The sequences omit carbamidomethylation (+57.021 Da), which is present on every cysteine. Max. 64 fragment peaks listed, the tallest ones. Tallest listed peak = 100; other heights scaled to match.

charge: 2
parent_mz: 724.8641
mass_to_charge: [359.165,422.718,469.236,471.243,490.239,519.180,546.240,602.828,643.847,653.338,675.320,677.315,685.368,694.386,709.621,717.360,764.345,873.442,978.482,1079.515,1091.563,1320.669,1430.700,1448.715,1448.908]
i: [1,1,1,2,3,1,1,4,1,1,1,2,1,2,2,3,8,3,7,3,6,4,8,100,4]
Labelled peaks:
677.315,y5
764.345,y6 +S
978.482,y7 +K[hydroxyisobutyryl]
1091.563,y8 +I
602.828,y9++ +L
471.243,b4
685.368,b5 +K[hydroxyisobutyryl]
1448.715,p
Best hit: EDLIK[hydroxyisobutyryl]SHYMAR
ID confidence: 0.90
Runners-up: n/a
Elemental formula: C63H101N17O20S; Calculated mass: 1447.7129 Da; Error: +0.5 ppm; Explained intensity: 76%; Bond coverage: 5 of 10; Protein: Protein phosphatase 1 regulatory subunit 21 (Ppp1r21, Q3TDD9); Species: Mus musculus; Order taken from the database: E1-D2, H7-R11

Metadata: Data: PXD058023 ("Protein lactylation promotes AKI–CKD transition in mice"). Sample organism: Mus musculus. The protease used was trypsin. The instrument used was timsTOF Pro. Fragments with a clear isotope pattern were recalculated as singly charged ions.